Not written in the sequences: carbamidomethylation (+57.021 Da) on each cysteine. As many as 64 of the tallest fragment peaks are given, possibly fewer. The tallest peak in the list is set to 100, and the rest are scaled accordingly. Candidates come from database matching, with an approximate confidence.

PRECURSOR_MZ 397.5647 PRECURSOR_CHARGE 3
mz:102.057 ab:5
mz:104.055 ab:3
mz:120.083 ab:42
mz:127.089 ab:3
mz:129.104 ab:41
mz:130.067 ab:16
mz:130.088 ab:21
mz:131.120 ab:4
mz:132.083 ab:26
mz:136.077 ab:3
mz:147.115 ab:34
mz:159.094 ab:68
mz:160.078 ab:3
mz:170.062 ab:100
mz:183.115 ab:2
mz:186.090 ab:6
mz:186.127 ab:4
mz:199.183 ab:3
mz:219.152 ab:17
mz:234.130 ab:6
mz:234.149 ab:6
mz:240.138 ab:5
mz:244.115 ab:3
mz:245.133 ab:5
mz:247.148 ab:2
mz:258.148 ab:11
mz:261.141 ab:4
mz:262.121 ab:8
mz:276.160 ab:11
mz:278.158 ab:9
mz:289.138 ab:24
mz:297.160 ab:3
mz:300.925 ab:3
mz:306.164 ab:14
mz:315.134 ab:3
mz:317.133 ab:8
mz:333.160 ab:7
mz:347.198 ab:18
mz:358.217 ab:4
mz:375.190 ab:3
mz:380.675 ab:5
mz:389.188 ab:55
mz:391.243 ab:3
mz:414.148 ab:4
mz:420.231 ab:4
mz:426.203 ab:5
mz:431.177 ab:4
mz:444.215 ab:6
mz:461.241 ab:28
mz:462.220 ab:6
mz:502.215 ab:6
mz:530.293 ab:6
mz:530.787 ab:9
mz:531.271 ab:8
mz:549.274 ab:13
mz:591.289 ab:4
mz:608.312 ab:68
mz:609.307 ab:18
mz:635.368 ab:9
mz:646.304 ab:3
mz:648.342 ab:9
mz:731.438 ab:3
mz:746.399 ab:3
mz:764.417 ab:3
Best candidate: IQGKEPFIMK
How sure: probable, 90%
Monoisotopic mass: 1189.6529 Da
Matched intensity: 17%
Backbone bonds with an ion: 4 of 9
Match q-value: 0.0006
Protein match: tRNA uridine 5-carboxymethylaminomethyl modification enzyme MnmG (mnmG, A0AAW8RDJ3)
Residues whose order the peaks leave open: I1-E5, P6-F7
Assigned peaks:
104.055  Imm-M
120.083  Imm-F
130.088  y1-NH3
147.115  y1
261.141  y4-NH3 2+
278.158  y2
391.243  y3
530.293  y9-H2O 2+
530.787  y9-NH3 2+
635.368  y5
746.399  y6-H2O

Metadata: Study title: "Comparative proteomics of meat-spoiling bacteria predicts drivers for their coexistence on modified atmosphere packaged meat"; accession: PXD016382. The sample: material: bacterial cells; medium: meat simulation medium; time: exponential growth phase. Proteolysis: trypsin. Setup: Q Exactive HF-X, HCD.